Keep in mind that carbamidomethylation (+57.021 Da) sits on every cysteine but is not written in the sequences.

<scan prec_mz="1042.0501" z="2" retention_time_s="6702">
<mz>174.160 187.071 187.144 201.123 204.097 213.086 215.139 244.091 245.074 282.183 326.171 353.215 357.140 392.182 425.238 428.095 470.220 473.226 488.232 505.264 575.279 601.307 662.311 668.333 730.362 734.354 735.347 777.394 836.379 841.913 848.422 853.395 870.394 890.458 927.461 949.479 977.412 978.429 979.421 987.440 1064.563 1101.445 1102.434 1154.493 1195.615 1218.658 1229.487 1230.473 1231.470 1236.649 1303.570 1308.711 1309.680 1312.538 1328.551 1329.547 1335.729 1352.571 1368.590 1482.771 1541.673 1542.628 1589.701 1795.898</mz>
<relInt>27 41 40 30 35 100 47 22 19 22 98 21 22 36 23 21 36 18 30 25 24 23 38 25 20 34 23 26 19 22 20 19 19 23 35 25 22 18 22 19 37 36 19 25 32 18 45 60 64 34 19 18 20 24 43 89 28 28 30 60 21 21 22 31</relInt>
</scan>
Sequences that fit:
1. ISGETIFVTAPHEATAGIIGV (good)
Molecular formula: C94H151N23O30; Calculated mass: 2082.0997 Da; Mass error: -6.8 ppm; Matched intensity: 18%; Backbone bonds with an ion: 8 of 20; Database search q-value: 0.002; Precursor neutral mass: 2082.086 Da
Assignments: 201.123 = b2 | 470.220 = b5-18 | 488.232 = b5 | 601.307 = b6 | 730.362 = b7-18 | 841.913 = b17(2+) | 1064.563 = y11 | 1218.658 = y13-18 | 1236.649 = y13 | 1335.729 = y14 | 1482.771 = y15 | 1795.898 = b18

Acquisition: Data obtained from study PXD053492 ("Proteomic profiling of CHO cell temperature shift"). The biological material was derived from Cricetulus griseus. Sample details: strain: CHO-K1 (monoclonal antibody producing); material: cells; medium: SFM-II; treatment: temperature shift to 31 °C. Enzymatic digestion was performed using trypsin. The measurements used Orbitrap Eclipse as the mass spectrometer and HCD for fragmentation.